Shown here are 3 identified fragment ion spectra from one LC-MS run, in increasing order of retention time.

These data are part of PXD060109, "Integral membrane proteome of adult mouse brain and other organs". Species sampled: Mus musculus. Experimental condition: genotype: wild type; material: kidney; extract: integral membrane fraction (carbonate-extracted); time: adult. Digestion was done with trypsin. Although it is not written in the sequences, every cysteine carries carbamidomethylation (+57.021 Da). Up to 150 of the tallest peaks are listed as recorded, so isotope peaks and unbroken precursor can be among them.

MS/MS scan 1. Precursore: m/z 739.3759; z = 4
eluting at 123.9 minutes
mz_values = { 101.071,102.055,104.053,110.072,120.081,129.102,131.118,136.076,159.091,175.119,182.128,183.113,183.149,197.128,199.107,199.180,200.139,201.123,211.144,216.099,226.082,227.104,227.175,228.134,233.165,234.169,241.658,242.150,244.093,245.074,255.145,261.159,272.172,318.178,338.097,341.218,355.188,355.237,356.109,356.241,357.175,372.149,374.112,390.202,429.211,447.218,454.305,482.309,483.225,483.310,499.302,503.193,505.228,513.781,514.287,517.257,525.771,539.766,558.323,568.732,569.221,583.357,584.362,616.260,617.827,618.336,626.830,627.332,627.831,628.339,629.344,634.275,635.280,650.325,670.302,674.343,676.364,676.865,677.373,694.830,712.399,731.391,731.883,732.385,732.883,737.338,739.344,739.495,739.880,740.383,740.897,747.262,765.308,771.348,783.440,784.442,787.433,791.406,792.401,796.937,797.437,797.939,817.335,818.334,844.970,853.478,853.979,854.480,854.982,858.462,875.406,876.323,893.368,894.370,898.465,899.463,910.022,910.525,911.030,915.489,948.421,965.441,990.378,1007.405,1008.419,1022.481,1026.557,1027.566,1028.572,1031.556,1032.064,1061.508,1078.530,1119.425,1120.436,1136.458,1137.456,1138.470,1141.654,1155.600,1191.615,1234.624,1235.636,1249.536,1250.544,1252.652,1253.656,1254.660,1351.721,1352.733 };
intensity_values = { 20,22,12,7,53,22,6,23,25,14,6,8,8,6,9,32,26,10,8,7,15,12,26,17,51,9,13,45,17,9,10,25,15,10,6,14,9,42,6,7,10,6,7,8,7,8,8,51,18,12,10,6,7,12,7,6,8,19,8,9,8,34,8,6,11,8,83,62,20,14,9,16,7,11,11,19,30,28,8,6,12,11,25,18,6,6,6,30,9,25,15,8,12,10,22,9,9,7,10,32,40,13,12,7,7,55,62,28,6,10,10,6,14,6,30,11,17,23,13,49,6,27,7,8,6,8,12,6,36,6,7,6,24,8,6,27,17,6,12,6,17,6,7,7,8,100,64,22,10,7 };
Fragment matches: Imm-Q = 101.071 | Imm-E = 102.055 | Imm-M = 104.053 | Imm-F = 120.081 | y1 = 175.119 | internal PL-CO = 183.149 | internal VP = 197.128 | internal TP = 199.107 | internal IL-CO = 199.180 | internal QV-CO = 200.139 | internal PL = 211.144 | internal NE-CO = 216.099 | internal NE-H2O = 226.082 | internal PE = 227.104 | internal IL = 227.175 | internal QV = 228.134 | a2 = 233.165 | a2 M+1 = 234.169 | y4++ = 241.658 | internal IQ = 242.150 | internal NE = 244.093 | y2-NH3 = 255.145 | b2 = 261.159 | y2 = 272.172 | internal IQV = 341.218 | internal LIQ = 355.237 | internal LIQ M+1 = 356.241 | internal NEI = 357.175 | internal QNE = 372.149 | b3 = 390.202 | internal LIQV = 454.305 | y4 = 482.309 | y4 M+1 = 483.310 | internal EMQN = 503.193 | b4 = 505.228 | y9++ = 513.781 | y9++ M+1 = 514.287 | y5 = 583.357 | y5 M+1 = 584.362 | b5-H2O = 616.260 | y11-H2O++ = 617.827 | y11++ = 626.830 | y11++ M+1 = 627.332 | y11++ M+2 = 627.831 | b5 = 634.275 | b5 M+1 = 635.280 | internal PEKDAE = 670.302 | y12++ = 676.364 | y12++ M+1 = 676.865 | y12++ M+2 = 677.373 | y6 = 712.399 | y13-H2O++ = 731.391 | y13-NH3++ = 731.883 | y13-NH3++ M+1 = 732.385 | y13-NH3++ M+2 = 732.883 | b6 = 765.308 | y7 = 783.440 | y7 M+1 = 784.442 | y14++ = 796.937 | y14++ M+1 = 797.437 | y14++ M+2 = 797.939 | y15-NH3++ = 844.970 | y15++ = 853.478 | y15++ M+1 = 853.979 | y15++ M+2 = 854.480 | y15++ M+3 = 854.982 | b7 = 893.368 | b7 M+1 = 894.370 | y8 = 898.465 | y8 M+1 = 899.463 | y16++ = 910.022 | y16++ M+1 = 910.525 | y16++ M+2 = 911.030 | b8-NH3 = 990.378 | b8 = 1007.405 | y9 = 1026.557 | y9 M+1 = 1027.566 | y18++ = 1031.556 | y18++ M+1 = 1032.064 | b9-NH3 = 1119.425 | b9-NH3 M+1 = 1120.436 | b9 = 1136.458 | b9 M+1 = 1137.456 | y10 = 1155.600 | y11-NH3 = 1235.636 | b10 = 1249.536 | b10 M+1 = 1250.544 | y11 = 1252.652 | y11 M+1 = 1253.656 | y11 M+2 = 1254.660 | y12 = 1351.721 | y12 M+1 = 1352.733
Sequences that fit:
  FLEDEMQNEILIQVPEKDAETPLPR | firm, 99%

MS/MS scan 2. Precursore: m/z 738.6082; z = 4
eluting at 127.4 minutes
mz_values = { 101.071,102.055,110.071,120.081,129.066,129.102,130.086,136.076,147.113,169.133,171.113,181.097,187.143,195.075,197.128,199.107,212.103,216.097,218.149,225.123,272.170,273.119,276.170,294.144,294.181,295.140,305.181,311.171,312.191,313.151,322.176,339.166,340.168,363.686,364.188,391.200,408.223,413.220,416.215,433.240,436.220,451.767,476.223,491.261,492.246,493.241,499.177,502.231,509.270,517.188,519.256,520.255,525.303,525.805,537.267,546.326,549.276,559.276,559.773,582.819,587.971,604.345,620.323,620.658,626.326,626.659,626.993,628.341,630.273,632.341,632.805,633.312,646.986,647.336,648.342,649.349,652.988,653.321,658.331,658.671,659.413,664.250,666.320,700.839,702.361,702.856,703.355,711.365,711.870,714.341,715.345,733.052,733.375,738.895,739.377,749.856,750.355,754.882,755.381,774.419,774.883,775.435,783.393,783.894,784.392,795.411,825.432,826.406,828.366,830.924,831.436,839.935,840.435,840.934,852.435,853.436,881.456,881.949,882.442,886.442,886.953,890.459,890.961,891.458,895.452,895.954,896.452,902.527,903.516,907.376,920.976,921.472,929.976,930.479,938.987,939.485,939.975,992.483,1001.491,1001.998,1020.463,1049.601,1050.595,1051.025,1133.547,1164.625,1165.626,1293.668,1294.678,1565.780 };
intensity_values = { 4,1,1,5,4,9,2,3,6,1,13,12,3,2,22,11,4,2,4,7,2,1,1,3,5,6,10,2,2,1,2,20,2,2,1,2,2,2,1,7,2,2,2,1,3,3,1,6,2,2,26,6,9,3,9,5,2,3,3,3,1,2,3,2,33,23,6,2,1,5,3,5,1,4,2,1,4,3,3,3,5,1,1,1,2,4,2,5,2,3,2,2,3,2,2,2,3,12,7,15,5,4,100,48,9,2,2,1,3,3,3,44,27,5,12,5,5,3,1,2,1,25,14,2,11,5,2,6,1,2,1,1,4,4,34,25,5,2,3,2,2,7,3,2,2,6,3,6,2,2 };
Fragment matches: Imm-E = 102.055 | Imm-H = 110.071 | Imm-F = 120.081 | Imm-Y = 136.076 | y2 = 272.170 | b6++ = 363.686 | b6++ M+1 = 364.188 | b7++ = 413.220 | b4 = 476.223 | y4 = 549.276 | b9++ = 559.276 | b9++ M+1 = 559.773 | b10++ = 632.805 | y11++ = 633.312 | b11++ = 714.341 | b12++ = 749.856 | b12++ M+1 = 750.355 | y6 = 795.411 | b7 = 825.432 | y7 = 852.435 | y7 M+1 = 853.436
Sequences that fit:
  RFGDIHVYEFYASTEGNIGFVNYPR | good, 90%

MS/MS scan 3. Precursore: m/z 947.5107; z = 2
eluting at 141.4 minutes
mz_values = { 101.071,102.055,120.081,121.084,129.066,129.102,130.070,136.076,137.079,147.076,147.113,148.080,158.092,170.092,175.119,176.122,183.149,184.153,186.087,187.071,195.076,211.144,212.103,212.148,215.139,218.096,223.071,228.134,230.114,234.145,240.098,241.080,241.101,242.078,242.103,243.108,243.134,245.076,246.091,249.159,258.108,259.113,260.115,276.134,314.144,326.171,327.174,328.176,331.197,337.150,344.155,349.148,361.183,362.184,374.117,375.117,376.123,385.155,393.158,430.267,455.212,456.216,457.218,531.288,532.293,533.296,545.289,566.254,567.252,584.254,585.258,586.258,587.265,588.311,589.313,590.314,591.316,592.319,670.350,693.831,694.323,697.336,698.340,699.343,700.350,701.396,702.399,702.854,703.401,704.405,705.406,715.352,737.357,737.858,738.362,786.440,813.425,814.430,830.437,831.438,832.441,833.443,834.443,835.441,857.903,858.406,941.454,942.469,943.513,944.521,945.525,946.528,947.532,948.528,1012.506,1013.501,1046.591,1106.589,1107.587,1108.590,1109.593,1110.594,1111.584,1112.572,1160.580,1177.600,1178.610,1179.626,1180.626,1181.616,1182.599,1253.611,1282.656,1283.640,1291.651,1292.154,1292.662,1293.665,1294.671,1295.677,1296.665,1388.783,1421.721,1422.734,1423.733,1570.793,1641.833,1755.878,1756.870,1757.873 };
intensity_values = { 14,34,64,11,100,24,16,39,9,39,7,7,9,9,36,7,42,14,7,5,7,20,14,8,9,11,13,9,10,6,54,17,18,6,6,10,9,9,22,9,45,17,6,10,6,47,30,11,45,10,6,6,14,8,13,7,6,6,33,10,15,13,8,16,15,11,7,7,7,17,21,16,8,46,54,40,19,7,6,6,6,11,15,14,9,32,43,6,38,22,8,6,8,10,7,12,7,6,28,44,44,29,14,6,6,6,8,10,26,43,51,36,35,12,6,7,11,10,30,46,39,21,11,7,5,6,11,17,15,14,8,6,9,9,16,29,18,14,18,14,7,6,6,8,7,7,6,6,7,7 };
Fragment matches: Imm-Q = 101.071 | Imm-F = 120.081 | Imm-F M+1 = 121.084 | y1-H2O = 129.102 | y1 = 147.113 | a2 = 218.096 | y2 = 234.145 | b2 = 246.091 | y3 = 331.197 | b3 = 393.158 | y4 = 430.267 | y5 = 545.289 | y8 = 786.440 | y10 = 1046.591 | b9 = 1108.590 | b9 M+1 = 1109.593 | b9 M+2 = 1110.594 | y13 = 1388.783
Sequences that fit:
  NMFLTQIFLGAIDVPSK | firm, 99%